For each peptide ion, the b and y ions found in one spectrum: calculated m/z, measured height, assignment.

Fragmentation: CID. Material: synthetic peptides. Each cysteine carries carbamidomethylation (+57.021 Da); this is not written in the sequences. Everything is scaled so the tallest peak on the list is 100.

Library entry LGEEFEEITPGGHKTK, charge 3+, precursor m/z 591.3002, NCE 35
300.16 4 b3
314.18 2 y6²⁺
362.71 14 y7²⁺
376.26 2 y3
413.23 9 y8²⁺
429.20 7 b4
469.77 5 y9²⁺
513.31 7 y4
534.30 14 y10²⁺
570.34 15 y5
576.27 20 b5
598.82 2 y11²⁺
627.36 6 y6
672.35 26 y12²⁺
698.82 3 b13²⁺
705.31 4 b6
724.41 24 y7
736.87 39 y13²⁺
762.87 3 b14²⁺
801.39 57 y14²⁺
813.39 6 b15²⁺
825.46 5 y8
829.90 100 y15²⁺
834.35 8 b7
938.54 2 y9
947.44 5 b8
1048.48 2 b9

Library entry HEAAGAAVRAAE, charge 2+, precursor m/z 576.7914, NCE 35
267.11 34 b2
338.15 8 b3
409.18 13 b4
432.23 7 b9²⁺
446.24 7 y4
466.20 4 b5
467.75 7 b10²⁺
503.26 33 b11²⁺
537.24 7 b6
545.30 9 y5
608.28 5 b7
616.34 13 y6
687.38 8 y7
707.35 5 b8
744.40 36 y8
815.44 40 y9
886.47 100 y10
1015.52 26 y11

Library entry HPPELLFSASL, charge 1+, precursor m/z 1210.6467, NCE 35
574.30 1 b5
687.38 6 b6
834.45 9 b7
879.48 1 y8
921.48 4 b8
976.53 12 y9
992.52 14 b9
1073.59 100 y10
1079.55 11 b10

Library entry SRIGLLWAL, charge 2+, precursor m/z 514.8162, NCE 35
203.14 14 y2
244.14 4 b2
357.22 2 b3
389.22 17 y3
414.25 8 b4
449.27 100 b8²⁺
471.30 1 y8²⁺
502.30 9 y4
527.33 12 b5
640.41 27 b6
672.41 2 y6
785.49 9 y7
826.49 33 b7
897.53 19 b8

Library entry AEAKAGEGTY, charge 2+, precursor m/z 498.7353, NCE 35
182.08 51 y1
201.09 23 b2
264.64 3 b6²⁺
272.12 30 b3
283.13 18 y2
329.16 5 b7²⁺
340.15 8 y3
357.67 13 b8²⁺
398.70 77 y8²⁺
400.22 26 b4
408.20 100 b9²⁺
463.22 30 y9²⁺
469.19 10 y4
471.26 43 b5
526.21 3 y5
528.28 7 b6
597.25 28 y6
657.32 39 b7
714.34 5 b8
725.35 10 y7
796.38 43 y8
815.39 39 b9

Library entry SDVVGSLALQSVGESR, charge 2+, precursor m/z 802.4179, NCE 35
262.15 26 y2
302.13 9 b3
391.19 27 y3
401.20 8 b4
448.22 75 y4
458.22 4 b5
545.26 5 b6
547.28 39 y5
602.32 2 y12²⁺
634.32 100 y6
651.85 24 y13²⁺
658.34 21 b7
701.39 9 y14²⁺
729.38 36 b8
762.37 73 y7
842.46 41 b9
875.46 75 y8
946.50 84 y9
970.52 50 b10
1057.55 23 b11
1059.58 20 y10
1146.61 15 y11
1156.62 22 b12
1203.63 46 y12
1213.64 26 b13
1302.70 5 y13
1342.68 32 b14
1429.72 6 b15

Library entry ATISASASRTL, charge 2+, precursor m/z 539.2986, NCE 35
173.09 1 b2
233.15 27 y2
286.18 2 b3
317.68 1 y6²⁺
373.21 12 b4
389.25 25 y3
396.71 2 y8²⁺
423.23 16 b9²⁺
444.25 22 b5
453.26 27 y9²⁺
473.75 100 b10²⁺
476.28 49 y4
503.78 11 y10²⁺
531.28 72 b6
547.32 30 y5
602.31 17 b7
634.35 70 y6
689.35 12 b8
705.39 25 y7
792.42 29 y8
845.45 78 b9
905.51 5 y9
946.50 22 b10

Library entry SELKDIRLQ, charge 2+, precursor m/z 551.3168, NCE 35
217.08 19 b2
260.16 2 y2
322.69 1 y5²⁺
330.17 5 b3
386.74 12 y6²⁺
421.74 2 b7²⁺
443.28 100 y7²⁺
458.26 1 b4
507.80 3 y8²⁺
529.35 19 y4
573.29 7 b5
644.37 47 y5
772.47 30 y6
842.47 8 b7
885.55 13 y7

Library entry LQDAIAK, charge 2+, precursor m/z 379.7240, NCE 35
147.11 2 y1
218.15 5 y2
242.15 34 b2
323.18 5 y6²⁺
331.23 6 y3
357.18 6 b3
402.27 6 y4
428.21 2 b4
517.30 100 y5
541.30 2 b5
612.34 1 b6
645.36 21 y6

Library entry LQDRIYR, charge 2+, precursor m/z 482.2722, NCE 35
175.12 19 y1
242.15 6 b2
304.19 100 y4²⁺
338.18 12 y2
357.18 2 b3
361.70 8 y5²⁺
395.22 11 b6²⁺
425.73 10 y6²⁺
451.27 18 y3
513.28 9 b4
607.37 2 y4
626.36 7 b5
722.39 2 y5
789.43 32 b6

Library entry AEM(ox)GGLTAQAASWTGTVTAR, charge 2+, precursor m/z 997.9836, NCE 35
347.20 21 y3
348.12 4 b3
446.27 9 y4
462.17 2 b5
525.27 2 y10²⁺
547.32 11 y5
560.79 2 y11²⁺
575.25 11 b6
604.34 46 y6
624.82 5 y12²⁺
676.30 16 b7
705.39 67 y7
710.86 3 y14²⁺
747.33 19 b8
767.40 7 y15²⁺
875.39 29 b9
891.47 54 y8
897.94 37 y18²⁺
946.43 45 b10
962.47 9 y19²⁺
978.50 100 y9
1017.47 34 b11
1049.54 75 y10
1104.50 23 b12
1120.57 71 y11
1248.63 80 y12
1290.58 24 b13
1319.67 55 y13
1391.63 28 b14
1420.72 60 y14
1448.65 8 b15
1533.80 6 y15
1549.70 7 b16
1590.82 3 y16
1647.84 12 y17
1648.76 29 b17
1749.81 5 b18
1794.88 1 y18
1820.85 6 b19

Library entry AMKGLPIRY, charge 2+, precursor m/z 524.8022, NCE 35
203.08 2 b2
299.67 4 b6²⁺
331.18 4 b3
338.18 3 y2
388.20 7 b4
423.76 100 y7²⁺
434.27 13 b8²⁺
489.28 11 y8²⁺
501.29 42 b5
548.32 82 y4
661.40 12 y5
711.42 3 b7
718.42 97 y6
846.52 15 y7
867.52 1 b8